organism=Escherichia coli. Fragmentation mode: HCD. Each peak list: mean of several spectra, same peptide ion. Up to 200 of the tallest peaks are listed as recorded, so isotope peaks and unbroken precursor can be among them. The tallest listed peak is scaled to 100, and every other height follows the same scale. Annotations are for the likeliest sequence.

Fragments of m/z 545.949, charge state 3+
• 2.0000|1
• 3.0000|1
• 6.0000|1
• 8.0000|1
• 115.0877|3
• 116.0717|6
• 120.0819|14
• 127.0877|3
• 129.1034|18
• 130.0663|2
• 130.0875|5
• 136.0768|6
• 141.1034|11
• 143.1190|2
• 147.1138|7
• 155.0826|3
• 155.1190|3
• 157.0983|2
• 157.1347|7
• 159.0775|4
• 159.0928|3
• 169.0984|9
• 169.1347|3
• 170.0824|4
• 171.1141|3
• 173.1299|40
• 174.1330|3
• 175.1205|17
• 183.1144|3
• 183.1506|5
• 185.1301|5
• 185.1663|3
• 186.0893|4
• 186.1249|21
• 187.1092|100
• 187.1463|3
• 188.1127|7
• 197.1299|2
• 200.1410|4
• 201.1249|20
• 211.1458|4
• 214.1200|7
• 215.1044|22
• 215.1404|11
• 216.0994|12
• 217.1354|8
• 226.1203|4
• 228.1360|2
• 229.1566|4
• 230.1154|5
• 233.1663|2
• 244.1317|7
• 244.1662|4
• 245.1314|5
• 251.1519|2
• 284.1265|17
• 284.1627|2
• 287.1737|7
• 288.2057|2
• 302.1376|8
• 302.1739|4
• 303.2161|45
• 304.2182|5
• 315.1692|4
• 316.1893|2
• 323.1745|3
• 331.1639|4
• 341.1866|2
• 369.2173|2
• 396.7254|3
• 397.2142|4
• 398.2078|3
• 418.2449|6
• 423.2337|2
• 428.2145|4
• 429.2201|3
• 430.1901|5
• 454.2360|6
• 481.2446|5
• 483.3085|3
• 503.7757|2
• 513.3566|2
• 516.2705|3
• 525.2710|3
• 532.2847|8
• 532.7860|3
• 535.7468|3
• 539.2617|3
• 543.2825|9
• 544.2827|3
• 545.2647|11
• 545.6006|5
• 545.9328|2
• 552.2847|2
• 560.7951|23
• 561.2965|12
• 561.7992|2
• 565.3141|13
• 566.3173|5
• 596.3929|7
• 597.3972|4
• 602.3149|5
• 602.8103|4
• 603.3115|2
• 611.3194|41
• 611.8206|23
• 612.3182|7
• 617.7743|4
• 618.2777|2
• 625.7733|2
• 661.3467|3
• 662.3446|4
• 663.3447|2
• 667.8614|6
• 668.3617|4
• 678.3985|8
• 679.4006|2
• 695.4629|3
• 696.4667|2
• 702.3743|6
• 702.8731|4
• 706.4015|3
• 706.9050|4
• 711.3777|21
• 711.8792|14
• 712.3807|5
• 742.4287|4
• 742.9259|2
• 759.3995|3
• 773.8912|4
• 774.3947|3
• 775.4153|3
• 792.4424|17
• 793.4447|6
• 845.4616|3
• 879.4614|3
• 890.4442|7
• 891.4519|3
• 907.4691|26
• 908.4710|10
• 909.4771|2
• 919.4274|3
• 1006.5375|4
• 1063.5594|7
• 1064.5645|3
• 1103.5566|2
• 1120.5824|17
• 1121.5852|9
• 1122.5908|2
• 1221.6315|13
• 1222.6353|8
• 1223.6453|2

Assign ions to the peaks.
187.1092 = a2 | 303.2161 = y2 | 611.3194 = y11^2+ | 173.1299 = SL-CO internal | 907.4691 = y7 | 611.8206 = y11^2+ 13C | 560.7951 = y10^2+ | 215.1044 = b2 | 711.3777 = y13^2+ | 201.1249 = SL internal | 129.1034 = GV-CO internal | 792.4424 = y6 | 284.1265 = b3-H2O | 1120.5824 = y10 | 175.1205 = y1 | 120.0819 = F immonium | 711.8792 = y13^2+ 13C | 565.3141 = y4 | 1221.6315 = y11 | 216.0994 = TGG internal | 561.2965 = y10^2+ 13C | 215.1404 = LT internal | 908.4710 = y7 13C | 1121.5852 = y10 13C | 302.1376 = b3 | 678.3985 = y5 | 1222.6353 = y11 13C | 532.2847 = y9^2+ | 612.3182 = y11^2+ 13C2 | 1063.5594 = y9 | 890.4442 = y7-NH3 | 214.1200 = GGV internal | 188.1127 = a2 13C | 244.1317 = DK internal | 667.8614 = y12^2+ | 793.4447 = y6 13C | 418.2449 = y3 | 454.2360 = y7^2+ | 702.3743 = y13-H2O^2+ | 304.2182 = y2 13C | 566.3173 = y4 13C | 602.3149 = y11-H2O^2+ | 712.3807 = y13^2+ 13C2 | 315.1692 = TGGV internal | 602.8103 = y11-H2O^2+ 13C | 159.0775 = TG internal | 200.1410 = NL-CO internal | 1006.5375 = y8 | 668.3617 = y12^2+ 13C | 702.8731 = y13-H2O^2+ 13C | 397.2142 = b4-H2O | 302.1739 = SLT internal | 532.7860 = y9^2+ 13C | 1064.5645 = y9 13C | 187.1463 = LT-CO internal | 775.4153 = y6-NH3 | 174.1330 = SL-CO internal 13C | 516.2705 = b5 | 396.7254 = y6^2+ | 891.4519 = y7-NH3 13C | 183.1144 = SL-H2O internal | 561.7992 = y10^2+ 13C2 | 603.3115 = y11-H2O^2+ 13C2 | 503.7757 = y8^2+ | 157.0983 = GV internal | 197.1299 = LT-H2O internal | 679.4006 = y5 13C | 909.4771 = y7 13C2 | 552.2847 = y10-NH3^2+ | 228.1360 = NL internal | 284.1627 = SLT-H2O internal | 1122.5908 = y10 13C2 | 1103.5566 = y10-NH3 | 1223.6453 = y11 13C2

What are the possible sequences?
N(+0.98)VSLTGGVDNLFDKR
How sure: secure, 99%

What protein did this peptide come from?
Ferrienterobactin receptor (fepA, P05825), residues 690 to 704.

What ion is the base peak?
For m/z 187.1092, the assignment is a2: the first 2 residues (NV), charge 1+, minus CO.

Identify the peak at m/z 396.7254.
The m/z 396.7254 peak is y6^2+, meaning the last 6 residues (NLFDKR), charge 2+.

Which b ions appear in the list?
b2, b3 and b5.